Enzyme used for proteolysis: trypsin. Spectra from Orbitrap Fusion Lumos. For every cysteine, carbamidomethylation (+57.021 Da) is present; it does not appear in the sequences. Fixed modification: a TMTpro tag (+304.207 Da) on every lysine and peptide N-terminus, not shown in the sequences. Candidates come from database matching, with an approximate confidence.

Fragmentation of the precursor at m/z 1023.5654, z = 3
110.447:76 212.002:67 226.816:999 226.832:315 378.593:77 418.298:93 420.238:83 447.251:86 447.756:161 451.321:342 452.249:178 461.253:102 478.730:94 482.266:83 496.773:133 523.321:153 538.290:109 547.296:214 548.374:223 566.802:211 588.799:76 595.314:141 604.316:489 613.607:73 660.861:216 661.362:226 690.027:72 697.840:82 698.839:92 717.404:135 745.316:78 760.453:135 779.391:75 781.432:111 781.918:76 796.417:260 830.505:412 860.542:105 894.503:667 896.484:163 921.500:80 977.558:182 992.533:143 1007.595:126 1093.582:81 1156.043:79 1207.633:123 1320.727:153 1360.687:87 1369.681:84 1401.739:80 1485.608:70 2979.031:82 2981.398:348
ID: AFPETAATGGIIESELVAIPAM[+15.9949]QK 90%
Mods: oxidation on M22
Chemical formula: C125[13C]14H228N28[15N]4O42S
Theoretical neutral mass: 3067.6761 Da
Mass error: -0.6 ppm
Explained intensity: 27%
Bond coverage: 9 of 23
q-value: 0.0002
Fragment ions:
894.503: y5
830.505: y5-CH4SO
451.321: y1
447.756: y5^2+
1320.727: b11
523.321: b2
992.533: b7
1007.595: y6
1207.633: b10
1093.582: b8
921.500: b6